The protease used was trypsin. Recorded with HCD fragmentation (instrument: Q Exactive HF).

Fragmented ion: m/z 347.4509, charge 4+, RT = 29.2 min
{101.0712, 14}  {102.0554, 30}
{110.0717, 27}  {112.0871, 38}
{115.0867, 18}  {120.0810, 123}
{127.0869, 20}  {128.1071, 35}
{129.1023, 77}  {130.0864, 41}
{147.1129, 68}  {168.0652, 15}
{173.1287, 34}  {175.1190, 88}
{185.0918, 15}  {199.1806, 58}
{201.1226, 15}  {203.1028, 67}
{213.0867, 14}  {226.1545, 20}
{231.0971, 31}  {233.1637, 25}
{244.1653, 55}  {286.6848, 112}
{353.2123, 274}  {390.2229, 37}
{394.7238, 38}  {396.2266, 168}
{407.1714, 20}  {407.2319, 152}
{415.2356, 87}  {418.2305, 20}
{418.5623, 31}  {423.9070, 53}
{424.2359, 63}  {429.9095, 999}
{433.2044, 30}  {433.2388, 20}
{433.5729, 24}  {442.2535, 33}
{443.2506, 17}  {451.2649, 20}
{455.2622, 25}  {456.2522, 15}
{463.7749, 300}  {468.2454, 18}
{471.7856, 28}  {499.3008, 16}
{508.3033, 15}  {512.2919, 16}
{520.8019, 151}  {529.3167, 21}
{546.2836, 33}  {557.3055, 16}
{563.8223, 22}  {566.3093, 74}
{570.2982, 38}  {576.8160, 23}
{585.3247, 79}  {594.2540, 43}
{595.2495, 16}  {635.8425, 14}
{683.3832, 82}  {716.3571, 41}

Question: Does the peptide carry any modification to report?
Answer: No, none.

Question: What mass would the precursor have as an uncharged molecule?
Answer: 1385.774 Da, calculated as (m/z − 1.00728) × 4.

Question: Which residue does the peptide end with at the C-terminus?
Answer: R = arginine.

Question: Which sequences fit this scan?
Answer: VTELRSELQRR - 0.98

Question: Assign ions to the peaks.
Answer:
- 101.0712: Q immonium
- 102.0554: E immonium
- 112.0871: R-NH3 immonium
- 173.1287: a2
- 175.1190: y1
- 201.1226: b2
- 203.1028: TE-CO internal
- 213.0867: TE-H2O internal
- 231.0971: TE internal
- 286.6848: y4 2+
- 353.2123: y8 3+
- 394.7238: y6 2+
- 396.2266: y9 3+
- 429.9095: y10 3+
- 442.2535: y3-NH3
- 443.2506: b4
- 520.8019: y8-NH3 2+
- 529.3167: y8 2+
- 585.3247: y9-NH3 2+
- 635.8425: y10-NH3 2+

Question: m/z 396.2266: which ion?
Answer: Ion: y9 3+. m/z: 396.2266. Corresponds to the last 9 residues (ELRSELQRR), charge 3+.

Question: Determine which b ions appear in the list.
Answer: b2 and b4.

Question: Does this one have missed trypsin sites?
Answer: The peptide has 2, after R5 and R10.

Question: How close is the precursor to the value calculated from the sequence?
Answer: By calculation the m/z is 347.4508, which means an error of +0.4 ppm.